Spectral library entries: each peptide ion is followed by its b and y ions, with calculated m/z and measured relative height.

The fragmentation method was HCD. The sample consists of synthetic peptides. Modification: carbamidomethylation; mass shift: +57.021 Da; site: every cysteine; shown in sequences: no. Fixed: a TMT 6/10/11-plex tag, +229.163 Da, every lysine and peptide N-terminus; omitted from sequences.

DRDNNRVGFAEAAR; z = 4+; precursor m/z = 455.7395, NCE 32
787.897: 17 b12 2+
752.379: 17 b11 2+
721.363: 17 y7
602.813: 33 y11 2+
549.280: 50 b13 3+
525.601: 83 b12 3+
517.273: 67 y5
501.922: 83 b11 3+
492.587: 50 y13 3+
446.236: 100 y4
334.176: 17 b6 3+
317.193: 67 y3
308.666: 33 b3 2+
246.156: 17 y2
175.119: 50 y1

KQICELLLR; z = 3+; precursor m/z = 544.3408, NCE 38
1230.728: 1 b6
1117.644: 2 b5
1044.587: 8 y8
916.528: 7 y7
803.444: 16 y6
728.952: 9 b8 2+
672.410: 30 b7 2+
643.414: 8 y5
615.868: 75 b6 2+
587.428: 5 b1
559.326: 100 b5 2+
514.371: 21 y4
494.804: 22 b4 2+
414.789: 18 b3 2+
402.226: 1 y6 2+
401.287: 18 y3
358.247: 33 b2 2+
294.218: 17 b1 2+
288.203: 7 y2
175.119: 89 y1

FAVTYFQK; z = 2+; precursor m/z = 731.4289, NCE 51
814.466: 2 y4
651.403: 4 y3
648.392: 14 b4
547.344: 30 b3
504.334: 7 y2
448.276: 87 b2
377.239: 100 b1
376.276: 15 y1

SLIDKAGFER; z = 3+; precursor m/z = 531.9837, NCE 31
1051.573: 2 y7
710.416: 96 b9 2+
658.397: 50 b4
645.895: 35 b8 2+
639.374: 10 y9 2+
582.832: 10 y8 2+
579.289: 4 y5
572.361: 35 b7 2+
543.850: 19 b6 2+
543.370: 6 b3
508.331: 15 b5 2+
508.251: 3 y4
468.777: 100 y6 2+
451.230: 2 y3
430.286: 9 b2
317.202: 9 b1
304.162: 2 y2
175.119: 57 y1

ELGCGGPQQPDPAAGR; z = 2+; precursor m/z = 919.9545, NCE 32
1480.696: 4 y15
1368.641: 41 b11
1367.612: 7 y14
1310.591: 1 y13
1156.562: 13 b9
1150.560: 3 y12
1093.538: 1 y11
1036.517: 3 y10
1028.503: 5 b8
811.406: 1 y8
803.392: 8 b6
746.370: 4 b5
689.349: 4 b4
683.347: 7 y7
529.318: 4 b3
471.267: 100 y5
359.213: 9 b1
232.140: 1 y2
175.119: 3 y1

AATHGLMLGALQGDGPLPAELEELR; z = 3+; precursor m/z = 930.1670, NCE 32
1877.997: 1 y18
1764.913: 4 y17
1707.891: 2 y16
1636.854: 5 y15
1622.852: 2 b15
1565.831: 2 b14
1523.770: 14 y14
1395.711: 35 y13
1393.782: 3 b12
1338.690: 11 y12
1265.724: 8 b11
1223.663: 45 y11
1166.642: 20 y10
1152.640: 12 b10
1081.603: 8 b9
1069.589: 3 y9
1024.581: 11 b8
956.505: 65 y8
916.998: 5 b17 2+
911.497: 16 b7
860.456: 6 b16 2+
859.452: 5 y7
811.930: 15 b15 2+
788.415: 5 y6
783.419: 14 b14 2+
780.457: 15 b6
762.389: 2 y14 2+
725.906: 6 b13 2+
697.395: 17 b12 2+
667.372: 8 b5
659.372: 9 y5
633.366: 22 b11 2+
610.351: 10 b4
583.824: 1 y10 2+
576.823: 100 b10 2+
546.288: 5 y4
541.305: 95 b9 2+
512.794: 28 b8 2+
478.756: 9 y8 2+
473.292: 5 b3
456.252: 65 b7 2+
417.246: 5 y3
390.732: 69 b6 2+
372.244: 2 b2
334.190: 37 b5 2+
305.679: 4 b4 2+
301.207: 1 b1
288.203: 7 y2
175.119: 5 y1

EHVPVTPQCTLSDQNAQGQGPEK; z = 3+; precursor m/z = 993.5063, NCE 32
1491.783: 5 b11
1487.729: 16 y12
1400.697: 5 y11
1378.699: 2 b10
1285.670: 7 y10
1192.589: 3 y20 2+
1160.563: 7 b19 2+
1157.611: 11 y9
1117.620: 10 b8
1068.023: 4 b17 2+
1044.005: 6 y17 2+
1043.568: 16 y8
1003.994: 12 b16 2+
972.531: 20 y7
968.475: 9 b15 2+
911.454: 7 b14 2+
892.509: 48 b6
847.424: 11 b13 2+
844.473: 61 y6
791.461: 31 b5
789.911: 3 b12 2+
787.451: 10 y5
746.395: 4 b11 2+
692.393: 3 b4
689.853: 6 b10 2+
659.393: 72 y4
639.329: 6 b9 2+
602.371: 28 y3
595.340: 100 b3
559.314: 10 b8 2+
505.318: 3 y2
496.272: 31 b2
495.285: 2 b7 2+
446.758: 3 b6 2+
376.276: 23 y1
359.213: 9 b1
301.689: 3 y3 2+
298.174: 3 b3 2+

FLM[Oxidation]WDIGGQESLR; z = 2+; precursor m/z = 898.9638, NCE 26
1422.693: 11 b10
1420.689: 11 y12
1307.605: 9 y11
1160.569: 10 y10
1108.570: 4 b7
1051.548: 10 b6
974.490: 15 y9
938.464: 67 b5
859.463: 100 y8
823.437: 5 b4
746.379: 20 y7
637.358: 14 b3
490.323: 27 b2
377.239: 31 b1
375.235: 22 y3
175.119: 23 y1

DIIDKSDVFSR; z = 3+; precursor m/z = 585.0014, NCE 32
789.943: 17 b10 2+
746.427: 19 b9 2+
710.347: 2 y6
704.904: 19 y10 2+
686.392: 24 b4
672.892: 28 b8 2+
648.361: 7 y9 2+
623.358: 100 b7 2+
591.819: 5 y8 2+
571.365: 4 b3
565.845: 4 b6 2+
534.306: 44 y7 2+
522.329: 4 b5 2+
508.288: 39 y4
458.281: 7 b2
409.219: 2 y3
345.197: 10 b1
262.151: 2 y2
175.119: 13 y1

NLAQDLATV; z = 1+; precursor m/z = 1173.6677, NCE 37
1056.589: 1 b8
955.541: 9 b7
884.504: 20 b6
771.420: 100 b5
656.393: 20 b4
528.334: 42 b3
457.297: 54 b2
344.213: 70 b1
219.134: 1 y2

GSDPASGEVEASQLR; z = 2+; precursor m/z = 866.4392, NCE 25
1557.759: 3 b14
1445.687: 2 y14
1444.675: 1 b13
1358.655: 1 y13
1243.628: 69 y12
1229.585: 2 b11
1158.548: 7 b10
1075.538: 2 y10
1029.505: 2 b9
988.506: 2 y9
930.437: 5 b8
802.442: 5 y7
744.373: 2 b6
703.373: 1 y6
657.341: 2 b5
574.331: 9 y5
503.294: 1 y4
489.251: 100 b3
374.224: 2 b2
287.192: 2 b1
175.119: 4 y1

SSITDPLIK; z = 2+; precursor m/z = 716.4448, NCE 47
943.530: 4 b7
830.446: 5 b6
814.524: 1 y5
733.393: 63 b5
699.497: 38 y4
618.366: 13 b4
602.444: 7 y3
517.318: 29 b3
489.360: 27 y2
404.234: 100 b2
376.276: 77 y1
317.202: 73 b1

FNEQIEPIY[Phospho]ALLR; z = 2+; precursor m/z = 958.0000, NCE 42
1200.646: 6 b8
1167.617: 5 y9
1054.533: 5 y8
990.509: 68 b6
925.491: 58 y7
861.467: 34 b5
748.383: 95 b4
715.354: 8 y5
620.324: 56 b3
491.282: 37 b2
472.324: 15 y4
401.287: 11 y3
377.239: 47 b1
288.203: 22 y2
175.119: 100 y1

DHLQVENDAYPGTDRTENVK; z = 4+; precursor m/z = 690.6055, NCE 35
1345.727: 5 y10
1251.617: 3 b9
1192.569: 4 b19 2+
1180.580: 4 b8
1019.008: 5 y16 2+
969.474: 13 y15 2+
951.510: 5 b6
904.952: 15 y14 2+
847.931: 8 y13 2+
822.467: 9 b5
819.477: 6 y5
795.382: 3 b19 3+
790.418: 27 y12 2+
754.899: 19 y11 2+
723.399: 26 b4
673.367: 100 y10 2+
626.312: 4 b9 2+
624.841: 15 y9 2+
596.330: 13 y8 2+
595.340: 38 b3
590.793: 19 b8 2+
589.387: 3 y3
533.280: 4 b7 2+
488.293: 11 y6 2+
482.256: 41 b2
476.258: 11 b6 2+
475.344: 3 y2
449.247: 7 y10 3+
411.737: 13 b5 2+
376.276: 18 y1
362.203: 66 b4 2+
345.197: 10 b1
298.174: 7 b3 2+
241.632: 6 b2 2+